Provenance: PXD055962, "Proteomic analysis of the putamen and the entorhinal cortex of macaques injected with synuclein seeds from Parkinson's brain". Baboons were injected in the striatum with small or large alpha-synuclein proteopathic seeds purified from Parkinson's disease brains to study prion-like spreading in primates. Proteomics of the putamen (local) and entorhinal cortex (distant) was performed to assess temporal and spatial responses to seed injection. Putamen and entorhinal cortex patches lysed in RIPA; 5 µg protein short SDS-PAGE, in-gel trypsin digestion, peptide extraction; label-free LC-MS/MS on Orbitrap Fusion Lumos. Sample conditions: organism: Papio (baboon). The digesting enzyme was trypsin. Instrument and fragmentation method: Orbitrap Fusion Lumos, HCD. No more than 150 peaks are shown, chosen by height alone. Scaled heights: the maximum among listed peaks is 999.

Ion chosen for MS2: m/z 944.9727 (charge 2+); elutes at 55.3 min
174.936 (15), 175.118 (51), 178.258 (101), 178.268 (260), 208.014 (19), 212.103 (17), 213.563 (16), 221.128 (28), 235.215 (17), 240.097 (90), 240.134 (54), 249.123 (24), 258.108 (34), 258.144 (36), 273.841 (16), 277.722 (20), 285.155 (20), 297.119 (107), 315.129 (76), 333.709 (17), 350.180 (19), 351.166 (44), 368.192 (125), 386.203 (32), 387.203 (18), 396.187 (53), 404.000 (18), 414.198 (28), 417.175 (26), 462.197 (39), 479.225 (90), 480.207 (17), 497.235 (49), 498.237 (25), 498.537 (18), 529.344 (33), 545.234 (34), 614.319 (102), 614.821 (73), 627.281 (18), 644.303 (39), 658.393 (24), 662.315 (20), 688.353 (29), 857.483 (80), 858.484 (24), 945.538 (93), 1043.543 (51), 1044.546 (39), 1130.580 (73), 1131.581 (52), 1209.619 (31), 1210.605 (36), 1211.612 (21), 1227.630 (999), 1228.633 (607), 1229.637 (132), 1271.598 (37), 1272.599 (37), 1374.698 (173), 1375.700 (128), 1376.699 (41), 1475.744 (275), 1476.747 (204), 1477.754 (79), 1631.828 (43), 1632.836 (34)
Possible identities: {"EQGVTFPAIGSQAAEQAK(cam)": "speculative, 30%", "EQGVTFPAIGSQAAE(cam)QAK": "speculative, 5%"}
The peaks do not settle the modification site.
Ion assignments (best match): int(TF-CO) = 221.128, b2-H2O = 240.097, int(TF) = 249.123, b2 = 258.108, y2-NH3 = 258.144, int(QGV) = 285.155, b3-H2O = 297.119, b3 = 315.129, y3-NH3 = 386.203, y3-NH3 isotope = 387.203, b4-H2O = 396.187, b4 = 414.198, b5-H2O = 497.235, b5-H2O isotope = 498.237, y12^2+ = 614.319, y12^2+ isotope = 614.821, b6-H2O = 644.303, b6 = 662.315, y11 = 1130.580, y11 isotope = 1131.581, y12-H2O = 1209.619, y12-NH3 = 1210.605, y12-NH3 isotope = 1211.612, y12 = 1227.630, y12 isotope = 1228.633, y12 2nd isotope = 1229.637, y13 = 1374.698, y13 isotope = 1375.700, y13 2nd isotope = 1376.699, y14 = 1475.744, y14 isotope = 1476.747, y14 2nd isotope = 1477.754, y16 = 1631.828, y16 isotope = 1632.836